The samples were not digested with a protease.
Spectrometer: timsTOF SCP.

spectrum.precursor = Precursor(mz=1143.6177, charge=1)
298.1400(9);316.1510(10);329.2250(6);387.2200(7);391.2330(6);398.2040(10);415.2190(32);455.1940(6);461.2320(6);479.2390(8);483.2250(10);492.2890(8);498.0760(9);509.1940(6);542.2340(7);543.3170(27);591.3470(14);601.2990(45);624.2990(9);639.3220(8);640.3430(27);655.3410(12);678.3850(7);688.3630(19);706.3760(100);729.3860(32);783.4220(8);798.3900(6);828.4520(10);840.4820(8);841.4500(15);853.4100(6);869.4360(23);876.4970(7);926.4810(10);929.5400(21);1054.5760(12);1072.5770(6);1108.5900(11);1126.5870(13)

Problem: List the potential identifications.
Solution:
* DVTVKYYGKA	99%

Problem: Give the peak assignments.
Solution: b3 (316.1510); a4 (387.2200); internal-VKY (391.2330); b4 (415.2190); internal-TVKY (492.2890); b5 (543.3170); y5 (601.2990); a6 (678.3850); b6-H2O (688.3630); b6 (706.3760); y6 (729.3860); y7 (828.4520); a7 (841.4500); b7 (869.4360); b8 (926.4810); y8 (929.5400); b9 (1054.5760); parent-NH3 (1126.5870)

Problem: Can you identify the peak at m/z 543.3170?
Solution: m/z 543.3170: b5, the first 5 residues (DVTVK), charge 1+.

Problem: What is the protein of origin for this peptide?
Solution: Xaa-Arg dipeptidase (PM20D2, Q8IYS1), residues 205 to 214.